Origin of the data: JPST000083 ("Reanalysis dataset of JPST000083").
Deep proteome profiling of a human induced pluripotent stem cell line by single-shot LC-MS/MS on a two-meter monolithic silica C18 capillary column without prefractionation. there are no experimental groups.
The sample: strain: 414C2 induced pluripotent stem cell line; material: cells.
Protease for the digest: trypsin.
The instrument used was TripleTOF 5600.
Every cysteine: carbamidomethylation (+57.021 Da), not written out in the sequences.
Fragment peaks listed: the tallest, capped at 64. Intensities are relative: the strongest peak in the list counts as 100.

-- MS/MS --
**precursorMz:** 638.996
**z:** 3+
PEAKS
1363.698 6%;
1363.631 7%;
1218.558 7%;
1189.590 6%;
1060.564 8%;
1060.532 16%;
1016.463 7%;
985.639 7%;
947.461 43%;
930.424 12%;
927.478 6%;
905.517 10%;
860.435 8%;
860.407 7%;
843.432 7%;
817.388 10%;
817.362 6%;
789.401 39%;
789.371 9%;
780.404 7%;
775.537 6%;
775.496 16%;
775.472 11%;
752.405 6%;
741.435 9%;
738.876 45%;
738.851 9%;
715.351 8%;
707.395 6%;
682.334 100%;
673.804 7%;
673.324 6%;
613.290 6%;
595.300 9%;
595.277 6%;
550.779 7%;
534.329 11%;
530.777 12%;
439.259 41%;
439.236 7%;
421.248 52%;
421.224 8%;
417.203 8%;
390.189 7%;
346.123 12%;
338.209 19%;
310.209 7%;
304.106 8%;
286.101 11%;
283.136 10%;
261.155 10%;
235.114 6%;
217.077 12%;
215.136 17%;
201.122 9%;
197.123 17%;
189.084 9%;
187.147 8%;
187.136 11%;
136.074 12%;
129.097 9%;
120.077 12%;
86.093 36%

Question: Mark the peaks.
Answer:
y12++ 682.334
b4-H2O 421.248
y13++ 738.876
y8 947.461
b4 439.259
y14++ 789.401
b3 338.209
y9 1060.532
y9++ 530.777
y8-NH3 930.424
b5-H2O 534.329
y2 261.155
y10++ 595.300
internal LSSE 417.203
y6-NH3 715.351
y7 860.435
a3 310.209
y14-H2O++ 780.404
y12-H2O++ 673.324
y10 1189.590

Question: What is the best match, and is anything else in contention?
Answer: (-17.03)-QLLTLSSELSQARDENK (almost certain)